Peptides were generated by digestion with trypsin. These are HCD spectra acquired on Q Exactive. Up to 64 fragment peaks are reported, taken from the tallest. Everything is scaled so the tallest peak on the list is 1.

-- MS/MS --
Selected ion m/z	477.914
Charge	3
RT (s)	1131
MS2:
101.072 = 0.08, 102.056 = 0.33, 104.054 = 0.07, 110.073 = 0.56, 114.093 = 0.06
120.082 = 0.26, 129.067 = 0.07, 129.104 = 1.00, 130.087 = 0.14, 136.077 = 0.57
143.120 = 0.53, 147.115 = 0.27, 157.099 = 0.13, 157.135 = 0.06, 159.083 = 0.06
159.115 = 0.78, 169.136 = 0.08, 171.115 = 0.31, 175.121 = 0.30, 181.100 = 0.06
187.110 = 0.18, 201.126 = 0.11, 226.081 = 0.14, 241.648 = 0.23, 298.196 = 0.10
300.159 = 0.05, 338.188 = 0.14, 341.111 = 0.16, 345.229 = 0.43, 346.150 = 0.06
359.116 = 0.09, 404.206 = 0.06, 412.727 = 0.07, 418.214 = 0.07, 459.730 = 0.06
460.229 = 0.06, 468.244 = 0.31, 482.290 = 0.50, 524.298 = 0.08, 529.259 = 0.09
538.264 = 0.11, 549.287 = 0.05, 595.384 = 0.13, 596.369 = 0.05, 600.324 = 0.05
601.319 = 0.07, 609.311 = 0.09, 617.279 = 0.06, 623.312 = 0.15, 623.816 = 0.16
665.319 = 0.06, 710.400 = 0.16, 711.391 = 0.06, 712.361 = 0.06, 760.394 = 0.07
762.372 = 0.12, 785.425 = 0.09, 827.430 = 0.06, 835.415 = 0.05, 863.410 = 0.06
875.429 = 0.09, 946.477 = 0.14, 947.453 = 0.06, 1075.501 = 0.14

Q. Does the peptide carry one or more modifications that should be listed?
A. No modification to report.

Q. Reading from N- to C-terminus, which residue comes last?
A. Lysine, i.e. K.

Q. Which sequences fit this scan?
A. SVGIEADDDRLNK, 99%

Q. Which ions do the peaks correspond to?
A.
* 147.115 = y1
* 760.394 = y6
* 875.429 = y7
* 946.477 = y8
* 1075.501 = y9
* 538.264 = y9(2+)
* 623.312 = y11(2+)
* 187.110 = b2
* 129.104 = y1-H2O
* 130.087 = y1-NH3
* 529.259 = y9-H2O(2+)
* 468.244 = b5-H2O
* 159.115 = a2
* 300.159 = int(GIE)
* 102.056 = immonium E
* 623.816 = y11(2+) M+1

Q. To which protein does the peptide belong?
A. Large ribosomal subunit protein P2 (RPLP2, P05387), residues 29 to 41.

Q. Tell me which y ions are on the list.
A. y1, y6, y7, y8, y9 and y11.

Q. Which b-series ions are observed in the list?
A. b2.